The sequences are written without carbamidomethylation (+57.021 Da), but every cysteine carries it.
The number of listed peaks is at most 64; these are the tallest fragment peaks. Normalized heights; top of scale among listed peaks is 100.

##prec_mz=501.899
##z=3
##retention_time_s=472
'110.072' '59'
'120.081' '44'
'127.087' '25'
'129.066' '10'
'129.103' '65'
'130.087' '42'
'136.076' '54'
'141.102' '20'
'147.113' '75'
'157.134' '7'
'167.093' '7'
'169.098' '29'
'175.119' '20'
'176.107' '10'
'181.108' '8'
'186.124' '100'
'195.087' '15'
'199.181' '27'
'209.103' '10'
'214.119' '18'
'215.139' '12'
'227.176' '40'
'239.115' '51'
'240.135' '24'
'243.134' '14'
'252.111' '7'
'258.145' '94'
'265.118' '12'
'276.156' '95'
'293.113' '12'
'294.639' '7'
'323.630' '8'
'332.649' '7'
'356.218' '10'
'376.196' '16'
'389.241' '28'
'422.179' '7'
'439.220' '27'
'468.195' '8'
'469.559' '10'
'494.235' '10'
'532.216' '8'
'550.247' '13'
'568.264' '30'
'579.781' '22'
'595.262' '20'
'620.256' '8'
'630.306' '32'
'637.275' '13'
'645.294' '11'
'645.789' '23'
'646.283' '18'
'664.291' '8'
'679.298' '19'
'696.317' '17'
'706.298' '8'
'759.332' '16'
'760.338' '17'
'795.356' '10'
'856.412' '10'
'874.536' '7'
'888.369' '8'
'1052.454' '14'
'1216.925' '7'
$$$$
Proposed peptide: NVTHNNQQEYEK
Match probability: 0.99
Other possibilities: -
Modifications: none
Calculated mass: 1502.6750 Da
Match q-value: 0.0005
Measured neutral mass: 1502.675 Da
Order taken from the database: N1-V2, N5-Q7
Assigned peaks: 110.07: immonium H; 129.10: y1-18; 130.09: y1-17; 136.08: immonium Y; 147.11: y1; 186.12: a2; 214.12: b2; 239.12: int. TH; 252.11: int. HN; 258.15: y2-18; 265.12: int. EY-28; 276.16: y2; 293.11: int. EY; 439.22: y3; 550.25: y4-18; 568.26: y4; 595.26: y9^2; 637.28: y10-17^2; 645.79: y10^2; 679.30: b11^2; 696.32: y5; 1052.45: y8

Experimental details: enzyme=trypsin. Fragmentation used: HCD.